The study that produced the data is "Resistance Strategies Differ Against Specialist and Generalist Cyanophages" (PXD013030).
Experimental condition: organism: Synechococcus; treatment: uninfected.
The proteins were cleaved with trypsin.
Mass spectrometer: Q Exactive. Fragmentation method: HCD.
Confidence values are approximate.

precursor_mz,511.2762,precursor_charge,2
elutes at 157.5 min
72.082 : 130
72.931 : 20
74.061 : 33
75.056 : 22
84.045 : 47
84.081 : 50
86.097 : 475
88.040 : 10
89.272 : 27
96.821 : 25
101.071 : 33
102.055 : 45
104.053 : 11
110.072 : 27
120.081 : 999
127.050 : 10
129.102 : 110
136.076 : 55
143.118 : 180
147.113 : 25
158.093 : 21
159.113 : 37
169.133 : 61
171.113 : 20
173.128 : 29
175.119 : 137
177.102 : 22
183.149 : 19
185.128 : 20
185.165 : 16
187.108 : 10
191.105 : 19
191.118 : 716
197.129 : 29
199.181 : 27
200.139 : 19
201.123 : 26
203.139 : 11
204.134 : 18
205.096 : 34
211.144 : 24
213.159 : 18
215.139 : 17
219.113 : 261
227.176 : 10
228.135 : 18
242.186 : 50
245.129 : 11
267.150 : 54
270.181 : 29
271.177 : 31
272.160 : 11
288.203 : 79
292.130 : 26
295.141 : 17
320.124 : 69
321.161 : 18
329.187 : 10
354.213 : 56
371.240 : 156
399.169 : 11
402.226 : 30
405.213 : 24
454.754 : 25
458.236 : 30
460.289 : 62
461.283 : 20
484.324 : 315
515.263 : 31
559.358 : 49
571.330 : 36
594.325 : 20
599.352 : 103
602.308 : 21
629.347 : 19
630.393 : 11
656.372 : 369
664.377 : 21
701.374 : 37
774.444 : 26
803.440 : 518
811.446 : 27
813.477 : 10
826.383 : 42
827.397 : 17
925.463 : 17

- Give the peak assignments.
  y1 (175.119) | y3 (371.240) | y4 (484.324) | y5 (599.352) | y6 (656.372) | y7 (803.440) | y7^2+ (402.226) | b2 (219.113) | y1-NH3 (158.093) | y3-NH3 (354.213) | a2 (191.118) | int(PV-CO) (169.133) | int(FG-CO) (177.102) | int(LP-CO) (183.149) | int(PV) (197.129) | int(FG) (205.096) | int(LP) (211.144) | int(FGD) (320.124) | imm(V) (72.082) | imm(L/I) (86.097) | imm(D) (88.040) | imm(F) (120.081)

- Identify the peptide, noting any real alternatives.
  AFFGDLPVR
Est. probability: 99%
Could also be: none found